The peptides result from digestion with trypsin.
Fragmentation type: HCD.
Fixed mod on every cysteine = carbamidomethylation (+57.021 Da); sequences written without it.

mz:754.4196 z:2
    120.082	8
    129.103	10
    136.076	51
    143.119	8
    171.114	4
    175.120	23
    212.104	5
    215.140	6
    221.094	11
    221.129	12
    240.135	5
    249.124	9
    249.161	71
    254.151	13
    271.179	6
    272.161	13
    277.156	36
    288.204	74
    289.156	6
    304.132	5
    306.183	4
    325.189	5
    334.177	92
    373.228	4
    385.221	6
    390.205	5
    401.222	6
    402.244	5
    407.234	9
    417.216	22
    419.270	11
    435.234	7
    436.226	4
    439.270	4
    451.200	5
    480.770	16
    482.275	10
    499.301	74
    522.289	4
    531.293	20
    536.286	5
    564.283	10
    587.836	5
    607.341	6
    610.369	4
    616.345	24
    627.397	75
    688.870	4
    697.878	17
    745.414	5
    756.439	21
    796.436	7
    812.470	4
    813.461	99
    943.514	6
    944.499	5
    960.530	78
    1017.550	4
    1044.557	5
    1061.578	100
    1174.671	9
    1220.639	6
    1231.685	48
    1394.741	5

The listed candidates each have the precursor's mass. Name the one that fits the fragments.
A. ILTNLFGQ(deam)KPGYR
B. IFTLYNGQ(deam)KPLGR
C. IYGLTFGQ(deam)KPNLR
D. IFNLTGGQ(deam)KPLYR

IYGLTFGQ(deam)KPNLR, candidate C.

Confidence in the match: 99%
Fragment matches:
ion	m/z
y1	175.120
y2	288.204
y3	402.244
y4	499.301
y5	627.397
y6	756.439
y7	813.461
y7++	407.234
y8	960.530
y8++	480.770
y9	1061.578
y9++	531.293
y10	1174.671
y10++	587.836
y11	1231.685
y11++	616.345
y12	1394.741
y12++	697.878
b2	277.156
b3	334.177
b11	1220.639
y2-NH3	271.179
y3-NH3	385.221
y4-NH3	482.275
y5-NH3	610.369
y7-NH3	796.436
y9-NH3	1044.557
y9-H2O++	522.289
y11-H2O++	607.341
y12-H2O++	688.870
a2	249.161
a3	306.183
precursor-H2O++	745.414
int GL-CO	143.119
int GL	171.114
int PN	212.104
int LT	215.140
int YG	221.094
int TF-CO	221.129
int TF	249.124
int GLT-H2O	254.151
int GLT	272.161
int PNL	325.189
imm. F	120.082
imm. Y	136.076